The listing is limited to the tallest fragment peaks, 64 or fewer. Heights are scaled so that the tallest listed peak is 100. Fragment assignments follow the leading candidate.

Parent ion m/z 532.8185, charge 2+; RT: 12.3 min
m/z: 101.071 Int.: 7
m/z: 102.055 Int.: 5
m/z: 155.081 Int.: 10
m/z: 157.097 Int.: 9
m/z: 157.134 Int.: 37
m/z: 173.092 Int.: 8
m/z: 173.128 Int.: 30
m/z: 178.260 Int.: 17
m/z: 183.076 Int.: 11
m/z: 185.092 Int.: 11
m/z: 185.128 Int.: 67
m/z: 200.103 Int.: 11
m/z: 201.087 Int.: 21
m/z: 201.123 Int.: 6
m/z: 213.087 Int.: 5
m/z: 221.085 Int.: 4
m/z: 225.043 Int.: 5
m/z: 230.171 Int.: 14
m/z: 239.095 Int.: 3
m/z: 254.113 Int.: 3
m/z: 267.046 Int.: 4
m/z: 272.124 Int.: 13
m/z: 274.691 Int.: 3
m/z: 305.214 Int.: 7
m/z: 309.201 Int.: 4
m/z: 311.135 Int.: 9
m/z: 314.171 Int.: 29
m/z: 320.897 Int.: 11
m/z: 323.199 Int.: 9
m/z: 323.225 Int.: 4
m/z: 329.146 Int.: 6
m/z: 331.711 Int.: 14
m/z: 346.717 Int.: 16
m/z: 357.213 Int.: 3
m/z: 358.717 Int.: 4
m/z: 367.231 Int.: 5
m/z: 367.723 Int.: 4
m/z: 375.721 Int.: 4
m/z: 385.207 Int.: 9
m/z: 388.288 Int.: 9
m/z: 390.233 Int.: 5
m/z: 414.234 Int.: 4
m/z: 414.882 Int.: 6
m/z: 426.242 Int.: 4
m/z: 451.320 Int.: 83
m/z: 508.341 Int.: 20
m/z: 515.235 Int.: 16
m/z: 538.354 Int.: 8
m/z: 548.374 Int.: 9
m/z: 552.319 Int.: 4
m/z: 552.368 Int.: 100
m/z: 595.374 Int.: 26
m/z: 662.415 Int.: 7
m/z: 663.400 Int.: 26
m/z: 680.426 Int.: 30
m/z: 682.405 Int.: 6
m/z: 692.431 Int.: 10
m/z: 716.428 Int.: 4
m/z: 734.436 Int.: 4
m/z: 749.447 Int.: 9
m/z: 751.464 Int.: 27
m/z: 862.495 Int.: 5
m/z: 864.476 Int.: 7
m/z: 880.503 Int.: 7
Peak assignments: 552.368 y2; 451.320 y1; 185.128 b2; 157.134 a2; 680.426 y3; 314.171 b3; 751.464 y4; 663.400 y3-NH3; 201.087 internal AE; 272.124 internal AEA; 183.076 internal AE-H2O; 200.103 internal AQ; 311.135 internal EAQ-H2O; 385.207 b4; 173.092 internal AE-CO; 305.214 intact tag; 101.071 immonium Q; 662.415 y3-H2O; 880.503 y5; 329.146 internal EAQ; 862.495 y5-H2O; 367.231 y4-H2O^2; 102.055 immonium E; 734.436 y4-NH3; 367.723 y4-NH3^2; 254.113 internal AEA-H2O; 357.213 a4
Candidate: LAEAQTK[TMTpro]
Confidence: 0.98
Calculated mass: 1063.6198 Da
Bond coverage: 5 of 6
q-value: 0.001

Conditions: The biological material was derived from Mus musculus. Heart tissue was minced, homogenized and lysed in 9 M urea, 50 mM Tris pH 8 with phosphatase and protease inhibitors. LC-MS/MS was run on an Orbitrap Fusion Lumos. The proteins had been digested by trypsin. Spectra were recorded on Orbitrap Fusion Lumos using HCD fragmentation.